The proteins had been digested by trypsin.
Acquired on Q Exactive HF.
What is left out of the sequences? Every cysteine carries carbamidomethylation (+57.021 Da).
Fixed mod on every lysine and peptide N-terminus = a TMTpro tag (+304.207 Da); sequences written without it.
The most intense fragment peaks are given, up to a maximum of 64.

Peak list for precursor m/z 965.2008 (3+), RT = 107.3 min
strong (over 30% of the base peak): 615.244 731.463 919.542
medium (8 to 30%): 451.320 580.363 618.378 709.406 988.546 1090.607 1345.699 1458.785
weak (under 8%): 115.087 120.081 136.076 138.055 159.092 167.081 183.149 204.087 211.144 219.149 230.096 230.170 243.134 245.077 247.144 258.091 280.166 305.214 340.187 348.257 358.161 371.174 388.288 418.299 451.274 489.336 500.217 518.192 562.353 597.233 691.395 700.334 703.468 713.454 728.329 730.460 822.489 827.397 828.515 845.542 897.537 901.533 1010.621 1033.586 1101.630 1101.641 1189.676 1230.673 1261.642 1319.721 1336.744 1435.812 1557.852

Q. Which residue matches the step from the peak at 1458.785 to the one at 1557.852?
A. A gap of 99.067 fits valine (V), residue mass 99.068.

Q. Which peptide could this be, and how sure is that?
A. LAELPCLEDLVFVGNPLEEK [near certain]

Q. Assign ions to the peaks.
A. {"451.320": "y1+", "580.363": "y2+", "709.406": "y3+", "822.489": "y4+", "919.542": "y5+", "1033.586": "y6+", "1090.607": "y7+", "1189.676": "y8+", "1336.744": "y9+", "1435.812": "y10+", "418.299": "b1+", "489.336": "b2+", "618.378": "b3+", "731.463": "b4+", "828.515": "b5+", "988.546": "b6+", "1101.630": "b7+", "1230.673": "b8+", "1345.699": "b9+", "1458.785": "b10+", "1557.852": "b11+", "562.353": "y2-H2O+", "691.395": "y3-H2O+", "901.533": "y5-H2O+", "451.274": "y5-H2O++", "1319.721": "y9-NH3+", "713.454": "b4-H2O+", "703.468": "a4+", "183.149": "LP-CO internal", "211.144": "LP internal", "219.149": "VF-CO internal", "230.096": "PC-CO internal", "243.134": "EL internal", "245.077": "ED internal", "247.144": "VF internal", "258.091": "PC internal", "340.187": "ELP internal", "358.161": "LED internal", "371.174": "LPC internal", "500.217": "ELPC internal", "518.192": "CLED internal", "615.244": "PCLED internal", "728.329": "PCLEDL internal", "120.081": "immonium F", "305.214": "intact tag"}

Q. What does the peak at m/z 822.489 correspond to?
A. m/z 822.489 is labelled y4+, which refers to the last 4 residues (LEEK), charge 1+.